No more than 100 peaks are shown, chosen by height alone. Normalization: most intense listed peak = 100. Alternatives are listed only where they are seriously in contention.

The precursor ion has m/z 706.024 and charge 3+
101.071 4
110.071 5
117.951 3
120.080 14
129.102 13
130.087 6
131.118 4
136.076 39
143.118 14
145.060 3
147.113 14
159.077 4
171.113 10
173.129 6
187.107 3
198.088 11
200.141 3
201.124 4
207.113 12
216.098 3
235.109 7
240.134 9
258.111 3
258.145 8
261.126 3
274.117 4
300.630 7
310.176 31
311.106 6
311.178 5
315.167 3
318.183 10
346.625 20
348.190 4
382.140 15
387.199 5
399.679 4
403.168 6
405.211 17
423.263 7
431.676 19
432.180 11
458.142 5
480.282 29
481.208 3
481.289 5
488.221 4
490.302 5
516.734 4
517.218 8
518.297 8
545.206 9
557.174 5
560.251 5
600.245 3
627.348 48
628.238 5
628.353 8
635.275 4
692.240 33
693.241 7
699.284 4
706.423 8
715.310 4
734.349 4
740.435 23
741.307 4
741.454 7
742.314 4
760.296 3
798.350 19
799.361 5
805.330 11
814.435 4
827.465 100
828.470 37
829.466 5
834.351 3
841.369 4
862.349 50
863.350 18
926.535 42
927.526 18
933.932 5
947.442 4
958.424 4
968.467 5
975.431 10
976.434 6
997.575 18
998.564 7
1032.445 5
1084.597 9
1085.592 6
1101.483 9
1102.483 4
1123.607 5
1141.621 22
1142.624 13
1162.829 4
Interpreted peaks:
  147.113 y1
  310.176 y2
  423.263 y3
  480.282 y4
  627.348 y5
  740.435 y6
  827.465 y7
  926.535 y8
  997.575 y9
  1084.597 y10
  1141.621 y11
  235.109 b2
  382.140 b3
  545.206 b4
  692.240 b5
  805.330 b6
  862.349 b7
  975.431 b8
  1032.445 b9
  129.102 y1-18
  130.087 y1-17
  1123.607 y11-18
  968.467 y18-17^2
  481.208 b4-64
  798.350 b7-64
  1101.483 b10-18
  207.113 a2
  834.351 a7
  947.442 a8
  143.118 internal LG-28
  145.060 internal GS
  159.077 internal SA
  171.113 internal LG
  173.129 internal SL-28
  187.107 internal VS
  198.088 internal GSA-18
  201.124 internal SL
  216.098 internal GSA
  240.134 internal LGS-18
  258.145 internal LGS
  261.126 internal M[+15.9949]L
  311.106 internal M[+15.9949]Y
  315.167 internal GLGS
  318.183 internal LFG
  348.190 internal SLF
  405.211 internal SLFG
  458.142 internal M[+15.9949]YM[+15.9949]
  120.080 imm(F)
  136.076 imm(Y)
  311.178 y2 isotope
  481.289 y4 isotope
  628.353 y5 isotope
  693.241 b5 isotope
  828.470 y7 isotope
  829.466 y7 2nd isotope
  863.350 b7 isotope
  976.434 b8 isotope
  1085.592 y10 isotope
  1102.483 b10-18 isotope
  1142.624 y11 isotope
Peptide call: YAM[+15.9949]YM[+15.9949]LGLGSAVSLFGIYK
Confidence in the match: 99%
Molecular formula: C99H150N20O27S2 | Calculated mass: 2115.0421 Da | Species: Saccharomyces cerevisiae | Order not shown by the fragments: Y1-A2

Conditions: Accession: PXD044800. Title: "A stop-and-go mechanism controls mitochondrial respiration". Sampled organism(s): Saccharomyces cerevisiae. Conditions of this sample: material: mitochondria. Proteolysis: trypsin. The measurements were made on Orbitrap Exploris 480.